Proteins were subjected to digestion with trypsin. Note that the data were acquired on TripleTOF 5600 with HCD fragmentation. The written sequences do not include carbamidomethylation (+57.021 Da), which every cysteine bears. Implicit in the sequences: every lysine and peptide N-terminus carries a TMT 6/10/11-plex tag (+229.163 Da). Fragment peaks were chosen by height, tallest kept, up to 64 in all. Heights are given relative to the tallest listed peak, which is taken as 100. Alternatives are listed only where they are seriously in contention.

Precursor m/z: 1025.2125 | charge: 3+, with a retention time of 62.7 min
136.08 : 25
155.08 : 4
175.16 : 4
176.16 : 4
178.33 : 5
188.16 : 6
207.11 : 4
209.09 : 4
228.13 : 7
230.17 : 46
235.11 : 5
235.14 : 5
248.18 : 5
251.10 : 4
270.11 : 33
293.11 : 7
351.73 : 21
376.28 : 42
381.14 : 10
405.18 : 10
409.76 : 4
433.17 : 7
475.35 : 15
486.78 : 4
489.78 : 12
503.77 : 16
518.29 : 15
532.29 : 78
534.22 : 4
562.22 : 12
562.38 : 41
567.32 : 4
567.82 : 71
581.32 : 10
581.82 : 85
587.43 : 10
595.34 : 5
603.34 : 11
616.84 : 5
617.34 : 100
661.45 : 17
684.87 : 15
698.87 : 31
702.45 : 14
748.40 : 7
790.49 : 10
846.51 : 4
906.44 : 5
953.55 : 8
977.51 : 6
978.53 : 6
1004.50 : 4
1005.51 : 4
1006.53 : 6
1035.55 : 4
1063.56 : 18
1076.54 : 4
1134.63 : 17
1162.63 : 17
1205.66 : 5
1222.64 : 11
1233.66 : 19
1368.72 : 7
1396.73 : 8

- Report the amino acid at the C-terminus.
  Lysine, i.e. K.

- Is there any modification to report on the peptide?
  None.

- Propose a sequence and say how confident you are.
  KDGSCGVAYVVQEPGDYEVSVK, probability 0.99

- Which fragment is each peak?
  376.28,y1 +K
475.35,y2 +V
562.38,y3 +S
661.45,y4 +V
790.49,y5 +E
953.55,y6 +Y
587.43,b1 +K
702.45,b2 +D
351.73,b2(2+)
846.51,b4 +GS
503.77,b5(2+) +C
1063.56,b6 +G
532.29,b6(2+)
1162.63,b7 +V
581.82,b7(2+)
1233.66,b8 +A
617.34,b8(2+)
1396.73,b9 +Y
698.87,b9(2+)
748.40,b10(2+) +V
1134.63,a7
155.08,internal PG
207.11,internal AY-CO
228.13,internal VQ
235.11,internal AY
270.11,internal PGD
293.11,internal YE
433.17,internal PGDY
562.22,internal PGDYE
136.08,immonium Y
230.17,cleaved tag

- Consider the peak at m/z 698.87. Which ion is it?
  m/z 698.87 corresponds to b9(2+), i.e. the first 9 residues (KDGSCGVAY), charge 2+.

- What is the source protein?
  Filamin-A (FLNA, P21333), residues 2289 to 2310.

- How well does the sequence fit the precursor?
  That is an error of +3.6 ppm, since the calculated m/z is 1025.2088.